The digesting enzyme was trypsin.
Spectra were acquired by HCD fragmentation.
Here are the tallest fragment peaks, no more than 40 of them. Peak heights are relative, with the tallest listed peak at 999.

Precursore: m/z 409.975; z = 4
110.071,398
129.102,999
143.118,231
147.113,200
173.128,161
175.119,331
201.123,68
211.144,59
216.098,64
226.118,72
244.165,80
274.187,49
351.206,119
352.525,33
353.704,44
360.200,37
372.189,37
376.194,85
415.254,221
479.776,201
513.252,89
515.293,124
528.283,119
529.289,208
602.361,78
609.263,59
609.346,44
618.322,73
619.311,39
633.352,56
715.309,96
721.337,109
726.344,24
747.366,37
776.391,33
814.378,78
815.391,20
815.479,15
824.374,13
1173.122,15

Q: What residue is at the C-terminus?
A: The residue is arginine (R).

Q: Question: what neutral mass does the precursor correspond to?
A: First m/z − 1.00728, then × 4: 1635.871 Da.

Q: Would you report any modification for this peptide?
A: Negative.

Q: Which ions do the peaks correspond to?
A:
y1+	175.119
y3+	376.194
y4+	513.252
y6+	715.309
y7+	814.378
y9++	528.283
y9+++	352.525
y11++	633.352
b3+	372.189
b2-NH3+	226.118
Imm-H	110.071

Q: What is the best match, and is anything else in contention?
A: KNEPIIKVSDHSNR [99%]

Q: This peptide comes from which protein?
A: Protein transport protein Sec31A (SEC31A, O94979), residues 200 to 213 (shared; other genes: 1).